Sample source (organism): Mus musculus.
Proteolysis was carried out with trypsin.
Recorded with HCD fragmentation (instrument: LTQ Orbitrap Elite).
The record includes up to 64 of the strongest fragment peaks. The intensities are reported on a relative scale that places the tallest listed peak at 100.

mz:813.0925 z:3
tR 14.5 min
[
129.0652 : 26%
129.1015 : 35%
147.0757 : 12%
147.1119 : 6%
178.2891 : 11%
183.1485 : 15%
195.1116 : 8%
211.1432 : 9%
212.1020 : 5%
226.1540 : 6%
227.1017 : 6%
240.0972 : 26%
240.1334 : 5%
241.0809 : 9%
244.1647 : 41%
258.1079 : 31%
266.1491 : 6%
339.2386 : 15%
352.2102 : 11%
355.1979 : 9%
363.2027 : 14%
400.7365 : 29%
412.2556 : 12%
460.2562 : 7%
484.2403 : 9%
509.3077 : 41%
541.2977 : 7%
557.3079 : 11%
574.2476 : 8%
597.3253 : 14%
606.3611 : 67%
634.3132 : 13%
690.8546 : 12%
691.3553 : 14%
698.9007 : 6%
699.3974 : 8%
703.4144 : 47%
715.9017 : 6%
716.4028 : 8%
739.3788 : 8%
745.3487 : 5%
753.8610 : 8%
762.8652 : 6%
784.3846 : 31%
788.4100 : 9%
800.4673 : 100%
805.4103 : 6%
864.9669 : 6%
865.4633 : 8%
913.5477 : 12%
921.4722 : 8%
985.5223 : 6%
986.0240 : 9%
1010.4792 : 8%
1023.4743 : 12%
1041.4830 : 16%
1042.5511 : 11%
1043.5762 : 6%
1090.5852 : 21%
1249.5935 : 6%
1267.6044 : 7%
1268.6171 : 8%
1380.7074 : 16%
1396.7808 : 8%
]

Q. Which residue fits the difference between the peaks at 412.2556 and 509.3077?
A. They sit 97.0521 apart, and that matches proline (P) (residue mass 97.0528).

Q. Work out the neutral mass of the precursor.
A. The value is 2436.256 Da, the product of (m/z − 1.00728) and 3.

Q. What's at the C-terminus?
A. The residue is lysine (K).

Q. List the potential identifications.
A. EQPLKSDQDPEKELPPPPPAPK
Conf.: secure

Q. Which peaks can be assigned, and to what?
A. y1-H2O = 129.1015, y1 = 147.1119, internal PL-CO = 183.1485, internal PP = 195.1116, internal PL = 211.1432, y2-H2O = 226.1540, internal PE = 227.1017, b2-H2O = 240.0972, b2-NH3 = 241.0809, y2 = 244.1647, b2 = 258.1079, internal PPA = 266.1491, internal PLK = 339.2386, y7 2+ = 352.2102, internal PEK = 355.1979, internal PPPA = 363.2027, y8 2+ = 400.7365, y4 = 412.2556, internal PPPPA = 460.2562, internal PEKE = 484.2403, y5 = 509.3077, internal PLKSD = 541.2977, internal PPPPPA = 557.3079, internal PEKEL = 597.3253, y6 = 606.3611, y13 2+ = 698.9007, y13 2+ iso1 = 699.3974, y7 = 703.4144, b13-H2O 2+ = 753.8610, b13 2+ = 762.8652, y8 = 800.4673, y9 = 913.5477, y17 2+ = 921.4722, y18 2+ = 985.5223, y18 2+ iso1 = 986.0240, b9-H2O = 1023.4743, b9 = 1041.4830, y20 2+ = 1090.5852, y13 = 1396.7808

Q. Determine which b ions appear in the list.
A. b2, b9 and b13.

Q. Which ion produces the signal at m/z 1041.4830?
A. m/z 1041.4830 is b9: the first 9 residues (EQPLKSDQD), charge 1+.

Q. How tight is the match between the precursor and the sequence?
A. m/z (calc) = 813.0918; error = +0.8 ppm.